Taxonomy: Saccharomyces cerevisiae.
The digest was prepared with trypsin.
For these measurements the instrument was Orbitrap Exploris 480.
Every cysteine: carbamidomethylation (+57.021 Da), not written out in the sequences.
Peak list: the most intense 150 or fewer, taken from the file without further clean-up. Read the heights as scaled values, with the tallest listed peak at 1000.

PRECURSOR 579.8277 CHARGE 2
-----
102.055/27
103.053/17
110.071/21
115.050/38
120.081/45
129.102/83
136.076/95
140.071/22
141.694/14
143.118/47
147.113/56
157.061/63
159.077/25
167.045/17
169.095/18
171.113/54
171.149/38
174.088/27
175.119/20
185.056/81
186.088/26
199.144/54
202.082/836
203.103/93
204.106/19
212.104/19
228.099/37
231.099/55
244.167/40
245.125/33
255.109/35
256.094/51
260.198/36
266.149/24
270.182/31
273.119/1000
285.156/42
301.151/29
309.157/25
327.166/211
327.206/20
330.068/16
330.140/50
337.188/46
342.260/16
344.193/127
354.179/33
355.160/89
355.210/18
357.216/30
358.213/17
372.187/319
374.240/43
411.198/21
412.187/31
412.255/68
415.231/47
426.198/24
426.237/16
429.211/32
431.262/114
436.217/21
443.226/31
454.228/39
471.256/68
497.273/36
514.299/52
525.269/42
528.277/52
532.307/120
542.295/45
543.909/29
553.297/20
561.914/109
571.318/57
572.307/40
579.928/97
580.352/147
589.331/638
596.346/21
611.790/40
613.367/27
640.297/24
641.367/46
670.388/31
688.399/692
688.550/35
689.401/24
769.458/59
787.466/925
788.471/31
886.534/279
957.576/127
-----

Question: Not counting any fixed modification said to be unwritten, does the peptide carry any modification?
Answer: No.

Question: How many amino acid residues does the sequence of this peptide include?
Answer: Peptide length = 12 residues.

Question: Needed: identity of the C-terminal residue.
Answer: K, lysine.

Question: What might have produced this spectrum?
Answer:
1) SNAVVVGTGNIK (prob. 0.99)

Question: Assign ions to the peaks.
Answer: 129.10 is y1-H2O | 143.12 is int. AV-CO | 147.11 is y1 | 159.08 is int. GT | 171.11 is int. AV | 171.15 is int. VV-CO | 174.09 is a2 | 185.06 is b2-NH3 | 186.09 is int. NA | 199.14 is int. VV | 202.08 is b2 | 245.13 is a3 | 255.11 is b3-H2O | 256.09 is b3-NH3 | 260.20 is y2 | 270.18 is int. AVV | 273.12 is b3 | 285.16 is int. NAV | 330.14 is int. GTGN | 344.19 is a4 | 354.18 is b4-H2O | 355.16 is b4-NH3 | 357.22 is y3-NH3 | 372.19 is b4 | 374.24 is y3 | 431.26 is y4 | 454.23 is b5-NH3 | 471.26 is b5 | 514.30 is y5-H2O | 532.31 is y5 | 553.30 is b6-NH3 | 571.32 is precursor-NH3++ | 572.31 is y6-NH3 | 589.33 is y6 | 670.39 is y7-H2O | 688.40 is y7 | 689.40 is y7 M+1 | 769.46 is y8-H2O | 787.47 is y8 | 788.47 is y8 M+1 | 886.53 is y9 | 957.58 is y10

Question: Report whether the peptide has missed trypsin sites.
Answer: Missed cleavages: none.

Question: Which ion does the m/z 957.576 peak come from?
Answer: Peak m/z 957.576 -> y10: the last 10 residues (AVVVGTGNIK), charge 1+.

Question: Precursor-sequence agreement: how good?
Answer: The expected m/z is 579.8275, making the error +0.4 ppm.